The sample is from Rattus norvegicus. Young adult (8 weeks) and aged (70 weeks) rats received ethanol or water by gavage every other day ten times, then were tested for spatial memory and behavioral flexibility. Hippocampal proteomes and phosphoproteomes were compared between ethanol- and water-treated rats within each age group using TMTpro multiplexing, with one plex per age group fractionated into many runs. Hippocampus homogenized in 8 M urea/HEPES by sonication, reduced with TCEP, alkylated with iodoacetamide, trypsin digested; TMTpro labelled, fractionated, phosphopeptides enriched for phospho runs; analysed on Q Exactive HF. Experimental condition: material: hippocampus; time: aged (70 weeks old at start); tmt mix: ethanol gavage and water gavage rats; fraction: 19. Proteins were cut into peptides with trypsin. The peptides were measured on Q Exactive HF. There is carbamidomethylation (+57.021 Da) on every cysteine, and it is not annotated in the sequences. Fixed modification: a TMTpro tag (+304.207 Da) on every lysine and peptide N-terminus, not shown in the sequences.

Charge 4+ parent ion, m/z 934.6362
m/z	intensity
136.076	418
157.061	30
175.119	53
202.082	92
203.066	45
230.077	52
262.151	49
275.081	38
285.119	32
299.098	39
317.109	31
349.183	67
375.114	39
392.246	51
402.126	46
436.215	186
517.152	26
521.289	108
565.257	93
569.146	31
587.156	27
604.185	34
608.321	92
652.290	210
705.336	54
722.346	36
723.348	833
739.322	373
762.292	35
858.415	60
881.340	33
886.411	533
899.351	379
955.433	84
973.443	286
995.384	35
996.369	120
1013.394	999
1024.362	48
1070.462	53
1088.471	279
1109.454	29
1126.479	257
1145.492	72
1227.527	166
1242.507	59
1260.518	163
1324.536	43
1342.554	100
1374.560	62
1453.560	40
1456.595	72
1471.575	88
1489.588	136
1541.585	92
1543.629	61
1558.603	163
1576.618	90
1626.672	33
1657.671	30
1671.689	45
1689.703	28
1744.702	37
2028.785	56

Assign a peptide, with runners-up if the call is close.
1) SESDYSDGDNDSINSTSNSNDTINCSSESSSR (very high)

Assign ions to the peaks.
175.12: y1+ | 262.15: y2+ | 349.18: y3+ | 436.22: y4+ | 565.26: y5+ | 652.29: y6+ | 739.32: y7+ | 899.35: y8+ | 1013.39: y9+ | 1126.48: y10+ | 1227.53: y11+ | 1342.55: y12+ | 1456.60: y13+ | 1543.63: y14+ | 1657.67: y15+ | 1744.70: y16+ | 1324.54: y25++ | 392.25: b1+ | 521.29: b2+ | 608.32: b3+ | 723.35: b4+ | 886.41: b5+ | 973.44: b6+ | 1088.47: b7+ | 1145.49: b8+ | 1260.52: b9+ | 1374.56: b10+ | 1489.59: b11+ | 1576.62: b12+ | 1689.70: b13+ | 881.34: y8-H2O+ | 995.38: y9-H2O+ | 996.37: y9-NH3+ | 1109.45: y10-NH3+ | 705.34: b4-H2O+ | 955.43: b6-H2O+ | 1070.46: b7-H2O+ | 1242.51: b9-H2O+ | 1471.58: b11-H2O+ | 1558.60: b12-H2O+ | 1671.69: b13-H2O+ | 858.42: a5+ | 202.08: int NS | 203.07: int SD | 230.08: int DN | 275.08: int NC | 299.10: int NDS-H2O | 317.11: int NDS | 375.11: int SDGD | 402.13: int DGDN | 136.08: imm Y

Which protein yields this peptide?
IQ motif and SEC7 domain-containing protein 1 (Iqsec1, A0A0G2JUG7), residues 460 to 491.

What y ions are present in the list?
y1, y2, y3, y4, y5, y6, y7, y8, y9, y10, y11, y12, y13, y14, y15, y16 and y25.

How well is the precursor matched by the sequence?
Calc. m/z 934.6364, error -0.2 ppm.

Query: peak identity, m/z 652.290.
The ion at m/z 652.290 is y6+, corresponding to the last 6 residues (SESSSR), charge 1+.